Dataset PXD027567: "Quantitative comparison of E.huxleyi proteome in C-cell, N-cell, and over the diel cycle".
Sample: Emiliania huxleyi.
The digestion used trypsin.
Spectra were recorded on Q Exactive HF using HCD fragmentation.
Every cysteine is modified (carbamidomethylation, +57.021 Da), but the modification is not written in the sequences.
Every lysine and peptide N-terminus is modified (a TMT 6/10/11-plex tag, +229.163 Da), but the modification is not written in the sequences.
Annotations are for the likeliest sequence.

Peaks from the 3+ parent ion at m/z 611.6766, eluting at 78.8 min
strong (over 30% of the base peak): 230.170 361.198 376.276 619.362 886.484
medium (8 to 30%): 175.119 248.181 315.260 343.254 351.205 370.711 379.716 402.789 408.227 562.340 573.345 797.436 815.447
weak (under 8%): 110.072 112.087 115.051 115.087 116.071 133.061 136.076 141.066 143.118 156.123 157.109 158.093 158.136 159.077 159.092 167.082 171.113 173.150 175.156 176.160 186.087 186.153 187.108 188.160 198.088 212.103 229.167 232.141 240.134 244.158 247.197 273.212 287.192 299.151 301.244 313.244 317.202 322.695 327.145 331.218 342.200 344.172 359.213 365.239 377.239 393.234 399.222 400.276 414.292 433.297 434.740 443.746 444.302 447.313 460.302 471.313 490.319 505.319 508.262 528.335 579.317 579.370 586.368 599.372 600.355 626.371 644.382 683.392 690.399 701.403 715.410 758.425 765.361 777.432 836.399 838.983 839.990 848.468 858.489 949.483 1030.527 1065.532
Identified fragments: intact tag 230.17, y1 376.28, b8 886.48, y4 619.36, b7 815.45, y3 562.34, b3 573.35, b7-H2O 797.44, y2 505.32, y5 690.40, b1 331.22, b2 444.30, b5-H2O 683.39, b4 644.38, b4-H2O 626.37, a8 858.49, y6 777.43, b6 758.43, b5 701.40, y2-H2O++ 244.16, y7 848.47, AGG internal 186.09
Likeliest peptide: TLEAGGGAVASAGGEK
Probability correct: 0.99
PTMs: only the fixed ones | Molecular formula: C72[13C]8H135N19[15N]2O27 | Calculated mass: 1832.0045 Da | Share of listed intensity explained: 46% | Backbone bonds with an ion: 15 of 15 | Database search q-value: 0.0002 | From protein: Ras-related protein (Rab11-1, R1FIJ3) | Residues: 184-199 | Protein's organism: Emiliania huxleyi | Measured neutral mass: 1832.008 Da | Residues whose order the peaks leave open: none
Probable second peptide in the scan: YDEAGALVR (2+, m/z 611.84): y1 175.12, b2 508.26, y6 586.37, y7 715.41, b5 765.36, b6 836.40, b7 949.48